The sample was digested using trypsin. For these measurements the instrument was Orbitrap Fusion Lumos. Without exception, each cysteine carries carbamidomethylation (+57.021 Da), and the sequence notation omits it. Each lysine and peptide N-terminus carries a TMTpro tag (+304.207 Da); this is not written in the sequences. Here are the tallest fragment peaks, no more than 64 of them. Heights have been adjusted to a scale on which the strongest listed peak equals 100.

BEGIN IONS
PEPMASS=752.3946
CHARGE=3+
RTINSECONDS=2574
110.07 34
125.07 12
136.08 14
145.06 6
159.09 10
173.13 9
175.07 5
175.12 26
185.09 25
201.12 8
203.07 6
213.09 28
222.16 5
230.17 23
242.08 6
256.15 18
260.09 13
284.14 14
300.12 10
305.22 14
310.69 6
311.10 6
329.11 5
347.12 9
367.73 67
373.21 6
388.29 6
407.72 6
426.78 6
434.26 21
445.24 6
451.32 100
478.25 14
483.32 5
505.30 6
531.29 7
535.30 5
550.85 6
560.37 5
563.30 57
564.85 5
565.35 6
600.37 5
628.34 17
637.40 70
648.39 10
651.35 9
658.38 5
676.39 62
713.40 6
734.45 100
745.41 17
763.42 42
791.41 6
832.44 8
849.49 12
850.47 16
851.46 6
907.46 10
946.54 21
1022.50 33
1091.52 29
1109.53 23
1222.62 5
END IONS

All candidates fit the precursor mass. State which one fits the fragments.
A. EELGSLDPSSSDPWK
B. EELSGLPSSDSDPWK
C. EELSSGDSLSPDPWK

The answer is EELSSGDSLSPDPWK, option C. The number of matched b and y ions is 8 for A, 9 for B and 13 for C.

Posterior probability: 99%
Marked peaks: [(145.06, "int. SG"), (159.09, "imm W"), (173.13, "int. LS-28"), (175.07, "int. SS"), (185.09, "int. SP"), (201.12, "int. LS"), (203.07, "int. DS"), (213.09, "int. PD"), (242.08, "int. SGD-18"), (256.15, "int. PW-28"), (260.09, "int. SGD"), (284.14, "int. PW"), (300.12, "int. SPD"), (305.22, "cleaved tag"), (310.69, "y2-17^2"), (347.12, "int. SSGD"), (367.73, "y3^2"), (434.26, "b1"), (451.32, "y1"), (535.30, "a2"), (563.30, "b2"), (637.40, "y2"), (648.39, "a3"), (658.38, "b3-18"), (676.39, "b3"), (734.45, "y3"), (745.41, "b4-18"), (763.42, "b4"), (832.44, "b5-18"), (849.49, "y4"), (946.54, "y5"), (1022.50, "b7"), (1091.52, "b8-18"), (1109.53, "b8"), (1222.62, "b9")]